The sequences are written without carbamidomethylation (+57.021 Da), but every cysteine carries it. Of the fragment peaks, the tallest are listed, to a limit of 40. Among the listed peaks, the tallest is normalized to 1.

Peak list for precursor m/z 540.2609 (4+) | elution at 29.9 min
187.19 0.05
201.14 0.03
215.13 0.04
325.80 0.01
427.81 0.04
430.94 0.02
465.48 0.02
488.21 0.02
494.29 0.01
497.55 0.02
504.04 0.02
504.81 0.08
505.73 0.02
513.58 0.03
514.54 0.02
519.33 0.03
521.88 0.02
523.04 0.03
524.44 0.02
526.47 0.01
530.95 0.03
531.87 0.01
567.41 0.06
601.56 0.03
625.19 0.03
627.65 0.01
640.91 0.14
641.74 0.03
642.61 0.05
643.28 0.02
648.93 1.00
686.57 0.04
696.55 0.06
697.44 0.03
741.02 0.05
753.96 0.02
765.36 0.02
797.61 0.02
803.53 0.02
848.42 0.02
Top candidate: TLAAHALSIFGDHGDVM[+15.9949]ACR
P(correct): 0.99
Mods: oxidation on M17 | Elemental formula: C91H144N28O29S2 | Mass error: +2.3 ppm | Intensity explained: 64% | Bond coverage: 5 of 19 | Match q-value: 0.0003 | Protein: Pyruvate:ferredoxin oxidoreductase (nifJ, A0AAC9W427) | Position in protein: 115-134 | Organism: Eubacterium limosum
Peak labels:
y_10(2+)	567.41
y_11(2+)	640.91
y_13(2+)	741.02
y_18(3+)	648.93
b_2	215.13
b_10(2+)	513.58
b_14(2+)	696.55
a_2	187.19

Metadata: The sample was sourced from Eubacterium limosum. Recorded for this sample: strain: ATCC 8486; genome: CP019962.1; material: cells; treatment: gamma-butyrobetaine as growth substrate; dose: 50 mM; medium: defined anaerobic low salt medium. The proteins were cleaved with trypsin. Analysis was carried out on Orbitrap Fusion. Low-resolution MS/MS; allow 0.5 m/z on fragment masses.